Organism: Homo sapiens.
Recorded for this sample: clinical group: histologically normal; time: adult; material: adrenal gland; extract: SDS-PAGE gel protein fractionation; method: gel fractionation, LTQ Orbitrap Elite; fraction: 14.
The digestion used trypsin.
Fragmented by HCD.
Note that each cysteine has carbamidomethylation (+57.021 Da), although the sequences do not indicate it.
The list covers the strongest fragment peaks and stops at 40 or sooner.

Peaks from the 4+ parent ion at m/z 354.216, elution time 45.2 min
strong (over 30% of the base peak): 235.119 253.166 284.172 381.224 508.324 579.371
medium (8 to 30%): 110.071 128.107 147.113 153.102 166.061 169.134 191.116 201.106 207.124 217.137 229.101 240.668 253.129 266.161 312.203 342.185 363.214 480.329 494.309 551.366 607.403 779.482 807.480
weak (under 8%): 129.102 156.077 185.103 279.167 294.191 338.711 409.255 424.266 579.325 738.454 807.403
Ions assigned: 381.224 y3 | 235.119 internal PH | 508.324 b4 | 284.172 y2 | 480.329 a4 | 201.106 internal PM-CO | 229.101 internal PM | 312.203 b2 | 266.161 y2-H2O | 363.214 y3-H2O | 342.185 internal PML | 207.124 internal PH-CO | 128.107 a1 | 494.309 y4 | 110.071 Imm-H | 191.116 y3^2 | 147.113 y1 | 409.255 b3 | 424.266 internal RPVA | 279.167 y7^3 | 338.711 b6^2 | 129.102 y1-H2O | 294.191 b2-H2O
Best candidate: [+42.0106]-LRPVAPMLIPHK
Conf.: firm
Modified residues: acetylation on the N-terminus | Elemental formula: C66H112N18O14S | Matched intensity: 63% | Bond coverage: 9 of 11 | Organism: Homo sapiens | Residues whose order the peaks leave open: L1-R2, M7-L8